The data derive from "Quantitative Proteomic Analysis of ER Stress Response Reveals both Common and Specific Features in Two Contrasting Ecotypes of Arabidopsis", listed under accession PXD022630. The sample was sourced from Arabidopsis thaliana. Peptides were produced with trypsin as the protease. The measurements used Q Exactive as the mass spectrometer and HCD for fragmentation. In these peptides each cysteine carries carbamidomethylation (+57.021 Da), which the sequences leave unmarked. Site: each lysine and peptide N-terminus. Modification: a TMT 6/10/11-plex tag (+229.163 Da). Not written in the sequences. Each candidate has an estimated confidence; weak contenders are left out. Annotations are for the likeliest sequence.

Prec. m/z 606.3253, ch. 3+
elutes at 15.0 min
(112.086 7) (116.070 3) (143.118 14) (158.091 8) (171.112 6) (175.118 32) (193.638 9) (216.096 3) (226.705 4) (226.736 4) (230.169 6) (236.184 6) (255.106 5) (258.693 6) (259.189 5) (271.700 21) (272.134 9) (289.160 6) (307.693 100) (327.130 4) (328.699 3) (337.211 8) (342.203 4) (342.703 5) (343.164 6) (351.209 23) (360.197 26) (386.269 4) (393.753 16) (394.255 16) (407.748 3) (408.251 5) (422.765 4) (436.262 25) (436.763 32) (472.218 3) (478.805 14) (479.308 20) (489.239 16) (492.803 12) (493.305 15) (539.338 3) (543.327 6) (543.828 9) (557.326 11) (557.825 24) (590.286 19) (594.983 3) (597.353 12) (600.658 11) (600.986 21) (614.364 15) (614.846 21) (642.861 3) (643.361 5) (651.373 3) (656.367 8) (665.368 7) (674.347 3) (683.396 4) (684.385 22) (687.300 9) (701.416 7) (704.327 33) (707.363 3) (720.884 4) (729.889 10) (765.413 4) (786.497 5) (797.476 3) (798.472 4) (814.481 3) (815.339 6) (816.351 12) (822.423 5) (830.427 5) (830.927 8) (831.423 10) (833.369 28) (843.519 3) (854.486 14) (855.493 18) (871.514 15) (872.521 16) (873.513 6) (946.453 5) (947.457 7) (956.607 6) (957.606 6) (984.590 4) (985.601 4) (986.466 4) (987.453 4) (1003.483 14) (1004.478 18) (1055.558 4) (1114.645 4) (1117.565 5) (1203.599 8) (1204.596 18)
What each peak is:
112.086 immonium R-NH3
143.118 internal IG-CO
158.091 y(1)-NH3
171.112 internal IG
175.118 y(1)
193.638 b(1)^2
216.096 internal NT
230.169 intact tag
272.134 y(2)-NH3
289.160 y(2)
307.693 b(3)^2
342.203 b(4)-H2O^2
351.209 b(4)^2
360.197 y(3)
386.269 b(1)
407.748 b(5)^2
436.262 b(6)^2
472.218 y(4)-NH3
489.239 y(4)
492.803 b(7)^2
557.326 b(8)^2
590.286 y(5)
597.353 b(3)-NH3
683.396 b(4)-H2O
684.385 b(4)-NH3
687.300 y(6)-NH3
701.416 b(4)
704.327 y(6)
816.351 y(7)-NH3
833.369 y(7)
843.519 a(6)
854.486 b(6)-NH3
871.514 b(6)
872.521 b(6)+i
873.513 b(6)+2i
946.453 y(8)
956.607 a(7)
957.606 a(7)+i
984.590 b(7)
985.601 b(7)+i
1003.483 y(9)
1203.599 y(11)
First choice: RLDSIGLENTEANR, confident
Mods: only the fixed ones
Monoisotopic mass: 1815.9642 Da
Share of listed intensity explained: 54%
Order taken from the database: L2-D3